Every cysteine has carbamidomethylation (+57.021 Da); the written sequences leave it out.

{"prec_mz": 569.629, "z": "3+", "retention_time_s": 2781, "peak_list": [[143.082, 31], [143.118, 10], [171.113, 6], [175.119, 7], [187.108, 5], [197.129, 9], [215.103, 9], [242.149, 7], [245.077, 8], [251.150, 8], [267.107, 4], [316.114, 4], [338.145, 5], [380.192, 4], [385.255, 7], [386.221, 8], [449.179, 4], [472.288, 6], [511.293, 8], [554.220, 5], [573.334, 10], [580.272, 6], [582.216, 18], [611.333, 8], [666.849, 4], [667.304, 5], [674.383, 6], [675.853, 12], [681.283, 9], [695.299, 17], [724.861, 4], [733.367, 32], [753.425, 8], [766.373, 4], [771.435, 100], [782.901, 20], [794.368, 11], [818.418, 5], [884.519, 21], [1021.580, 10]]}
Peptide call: AAVDEAEHLPTTSPIR
Probability correct: 0.99
Alternative assignments: none found
Modifications: none | Molecular formula: C73H119N21O26 | Backbone bonds with an ion: 13 of 15 | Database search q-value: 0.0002 | Protein: 14-3-3 domain-containing protein (PLOB_00047454, A0ABN8PS27) | Location: 167-182 | Species: Porites lobata | Precursor neutral mass: 1705.865 Da | Order not fixed by the main ion series: A6-E7, P14-I15
Peak labels: 175.119 -> y(1) | 385.255 -> y(3) | 472.288 -> y(4) | 573.334 -> y(5) | 674.383 -> y(6) | 771.435 -> y(7) | 386.221 -> y(7) 2+ | 884.519 -> y(8) | 1021.580 -> y(9) | 511.293 -> y(9) 2+ | 611.333 -> y(11) 2+ | 675.853 -> y(12) 2+ | 733.367 -> y(13) 2+ | 782.901 -> y(14) 2+ | 818.418 -> y(15) 2+ | 143.082 -> b(2) | 242.149 -> b(3) | 753.425 -> y(7)-H2O | 666.849 -> y(12)-H2O 2+ | 143.118 -> AV-CO internal | 171.113 -> AV internal | 187.108 -> VD-CO internal | 215.103 -> VD internal | 245.077 -> DE internal | 251.150 -> HL internal | 267.107 -> EH internal | 316.114 -> DEA internal | 338.145 -> AEH internal | 380.192 -> EHL internal

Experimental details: Origin (species): Porites lobata. Digestion enzyme: trypsin. Run on Q Exactive, fragmented with HCD.